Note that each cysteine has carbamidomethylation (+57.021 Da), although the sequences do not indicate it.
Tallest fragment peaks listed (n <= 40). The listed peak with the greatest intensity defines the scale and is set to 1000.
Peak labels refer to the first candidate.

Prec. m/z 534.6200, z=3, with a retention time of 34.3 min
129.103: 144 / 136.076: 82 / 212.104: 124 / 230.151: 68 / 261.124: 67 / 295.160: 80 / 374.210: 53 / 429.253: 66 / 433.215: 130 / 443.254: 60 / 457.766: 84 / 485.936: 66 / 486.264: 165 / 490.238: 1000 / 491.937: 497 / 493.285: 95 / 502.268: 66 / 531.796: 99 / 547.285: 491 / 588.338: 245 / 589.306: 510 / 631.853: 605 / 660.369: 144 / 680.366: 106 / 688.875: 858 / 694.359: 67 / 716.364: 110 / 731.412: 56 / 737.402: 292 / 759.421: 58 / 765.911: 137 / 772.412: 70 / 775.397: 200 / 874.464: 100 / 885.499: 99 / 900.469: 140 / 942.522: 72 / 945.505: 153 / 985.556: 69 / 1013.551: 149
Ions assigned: 433.215 is y4; 490.238 is y5; 589.306 is y6; 295.160 is y6^2; 531.796 is y10^2; 588.338 is y11^2; 631.853 is y12^2; 688.875 is y13^2; 737.402 is y14^2; 491.937 is y14^3; 765.911 is y15^2; 900.469 is b9; 1013.551 is b10; 680.366 is y13-17^2; 985.556 is a10; 212.104 is PN internal
Top hit: AGPNSLRFGIVGGNSR
Assignment confidence: high
Alternatives: -
Calculated monoisotopic mass: 1600.8434 Da | Mass error: -3.3 ppm | Observed mass: 1600.838 Da | Order not fixed by the main ion series: R7-G9, G13-R16

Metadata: The biological source of the sample is Homo sapiens. Digest: trypsin. Fragmentation | HCD.